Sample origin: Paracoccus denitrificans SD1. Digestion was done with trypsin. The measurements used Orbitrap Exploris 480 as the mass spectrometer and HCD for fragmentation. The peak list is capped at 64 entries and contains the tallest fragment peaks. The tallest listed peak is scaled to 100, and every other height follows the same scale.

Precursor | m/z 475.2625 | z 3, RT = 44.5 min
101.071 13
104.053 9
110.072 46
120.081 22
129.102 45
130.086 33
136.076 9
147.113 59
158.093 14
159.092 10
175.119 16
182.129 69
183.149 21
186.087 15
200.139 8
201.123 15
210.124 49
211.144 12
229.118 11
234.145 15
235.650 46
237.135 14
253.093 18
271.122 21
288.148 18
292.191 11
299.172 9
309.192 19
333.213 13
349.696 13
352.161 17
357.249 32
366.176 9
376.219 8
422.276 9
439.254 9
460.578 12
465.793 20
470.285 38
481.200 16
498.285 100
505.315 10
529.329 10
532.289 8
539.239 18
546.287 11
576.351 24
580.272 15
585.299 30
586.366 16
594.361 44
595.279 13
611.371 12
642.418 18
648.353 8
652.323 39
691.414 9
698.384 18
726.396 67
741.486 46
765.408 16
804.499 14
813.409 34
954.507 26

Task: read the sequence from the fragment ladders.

The 3+ precursor ion, m/z 475.2625, has neutral mass 1422.766 Da.

From the C-terminus, the y series, with water plus one proton (19.018) as its origin:
y1 147.113: +128.095 = K
y2 234.145: +87.032 = S
y3 333.213: +99.068 = V
y5 585.299: +252.086 = perhaps D + H (order unknown)
y6 698.384: +113.085 = L/I
y7 813.409: +115.025 = D
Going from the last y ion to the whole peptide (MH+): 610.36 = an unread stretch

b series, read from the N-terminus, beginning at a proton (1.007):
b2 288.148: +287.141 = perhaps M + R, or T + W (order unknown)
b4 498.285: +210.137 = perhaps L/I + P (order unknown)
b5 611.371: +113.086 = L/I
b6 726.396: +115.025 = D
b8 954.507: +228.111 = perhaps D + L/I, or E + V, or M + P (order unknown)

From b 954.507, y 585.299 and the neutral mass: 115.03 = D
From b 954.507, y 333.213 and the neutral mass: 137.06 = H

Reading, N- to C-terminus: [287.141 Da][210.137 Da]LDLDHVSK (unresolved stretches are given as masses). I and L are not distinguished.

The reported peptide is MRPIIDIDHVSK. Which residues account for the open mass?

The gap of 287.141 is MR, calculated 287.142.
The gap of 210.137 is PI, calculated 210.137.
Its calculated mass is 1422.765 Da, and the precursor gives 1422.766.

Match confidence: almost certain
Fragment assignments: imm. M = 104.053, imm. H = 110.072, y1-H2O = 129.102, y1-NH3 = 130.086, y1 = 147.113, y2 = 234.145, b2-NH3 = 271.122, b2 = 288.148, y3 = 333.213, y6^2 = 349.696, DHV internal = 352.161, IDH internal = 366.176, PIID internal = 439.254, DIDH internal = 481.200, b4 = 498.285, b9^2 = 546.287, y5 = 585.299, b5 = 611.371, y6 = 698.384, b6 = 726.396, y7 = 813.409, b8 = 954.507